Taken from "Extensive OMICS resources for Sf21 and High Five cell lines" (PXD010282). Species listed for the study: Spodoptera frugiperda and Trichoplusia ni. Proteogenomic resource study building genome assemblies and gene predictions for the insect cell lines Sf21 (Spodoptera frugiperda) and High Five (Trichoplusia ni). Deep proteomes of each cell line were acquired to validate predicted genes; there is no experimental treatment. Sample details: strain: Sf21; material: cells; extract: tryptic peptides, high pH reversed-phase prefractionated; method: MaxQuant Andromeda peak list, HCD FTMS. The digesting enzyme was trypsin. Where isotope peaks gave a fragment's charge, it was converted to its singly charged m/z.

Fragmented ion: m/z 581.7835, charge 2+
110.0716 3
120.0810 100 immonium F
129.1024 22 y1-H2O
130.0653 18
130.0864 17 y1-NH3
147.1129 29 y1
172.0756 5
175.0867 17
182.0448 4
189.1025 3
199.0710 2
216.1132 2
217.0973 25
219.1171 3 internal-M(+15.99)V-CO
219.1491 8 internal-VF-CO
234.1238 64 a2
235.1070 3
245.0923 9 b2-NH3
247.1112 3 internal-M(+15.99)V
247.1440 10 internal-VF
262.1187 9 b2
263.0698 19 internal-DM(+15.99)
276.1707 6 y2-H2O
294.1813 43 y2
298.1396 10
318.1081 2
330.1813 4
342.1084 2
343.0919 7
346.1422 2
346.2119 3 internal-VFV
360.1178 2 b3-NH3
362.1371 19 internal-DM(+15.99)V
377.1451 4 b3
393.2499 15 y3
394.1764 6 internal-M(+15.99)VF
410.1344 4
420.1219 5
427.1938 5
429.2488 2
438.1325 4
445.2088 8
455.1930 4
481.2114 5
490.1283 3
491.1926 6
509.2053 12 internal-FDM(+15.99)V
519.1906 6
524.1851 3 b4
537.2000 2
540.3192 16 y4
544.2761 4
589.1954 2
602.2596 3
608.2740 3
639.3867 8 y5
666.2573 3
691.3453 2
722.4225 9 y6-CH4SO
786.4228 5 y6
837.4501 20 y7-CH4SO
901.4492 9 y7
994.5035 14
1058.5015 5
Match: NFDM(+15.99)VFVFK
Match probability: 0.99
Molecular formula: C56H79N11O14S | Measured neutral mass: 1161.552 Da | Residues the ladder does not order: N1-F2